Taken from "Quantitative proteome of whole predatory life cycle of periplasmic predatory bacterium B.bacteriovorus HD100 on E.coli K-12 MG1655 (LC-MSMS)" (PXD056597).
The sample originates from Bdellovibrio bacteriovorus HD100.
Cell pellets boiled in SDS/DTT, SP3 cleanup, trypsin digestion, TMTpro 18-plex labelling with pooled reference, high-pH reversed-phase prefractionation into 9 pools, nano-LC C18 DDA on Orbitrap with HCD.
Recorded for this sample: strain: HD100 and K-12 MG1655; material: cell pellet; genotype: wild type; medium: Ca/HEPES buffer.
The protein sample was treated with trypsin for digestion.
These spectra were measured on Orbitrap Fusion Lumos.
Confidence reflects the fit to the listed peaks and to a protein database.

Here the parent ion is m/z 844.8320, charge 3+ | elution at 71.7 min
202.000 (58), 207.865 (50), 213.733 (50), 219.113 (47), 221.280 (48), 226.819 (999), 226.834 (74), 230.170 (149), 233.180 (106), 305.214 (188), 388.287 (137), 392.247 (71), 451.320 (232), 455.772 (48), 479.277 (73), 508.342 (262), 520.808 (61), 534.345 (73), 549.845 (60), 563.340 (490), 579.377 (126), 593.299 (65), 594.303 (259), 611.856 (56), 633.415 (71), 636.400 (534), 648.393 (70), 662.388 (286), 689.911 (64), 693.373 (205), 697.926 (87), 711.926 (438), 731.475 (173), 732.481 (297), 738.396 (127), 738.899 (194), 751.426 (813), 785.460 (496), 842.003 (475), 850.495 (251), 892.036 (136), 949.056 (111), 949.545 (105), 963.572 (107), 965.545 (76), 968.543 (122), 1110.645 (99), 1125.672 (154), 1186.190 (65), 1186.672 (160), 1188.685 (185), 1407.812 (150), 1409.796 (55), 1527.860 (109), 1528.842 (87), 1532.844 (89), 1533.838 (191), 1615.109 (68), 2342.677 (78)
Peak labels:
y1 451.320
y2 508.342
y3 579.377
y4 636.400
y5 751.426
y6 850.495
y7 963.572
y8 1110.645
y11 1407.812
b1 392.247
b2 479.277
b3 594.303
b4 693.373
b5 1125.672
b5(2+) 563.340
b7(2+) 662.388
b8(2+) 711.926
b9(2+) 785.460
b10(2+) 842.003
b12(2+) 949.056
tag ion 305.214
Possible sequences:
- (tmtpro)-SSDVK(tmtpro)PTVFLVDGAGK(tmtpro) (confidence 99%)
PTMs: a TMTpro tag on the N-terminus, a TMTpro tag on K5 and a TMTpro tag on K16
Elemental formula: C96[13C]21H193N21[15N]6O33
Precursor mass error: -1.5 ppm
Protein match: DNA-directed RNA polymerase subunit beta' (rpoC, Q6MJ10)
Residues: 1052-1067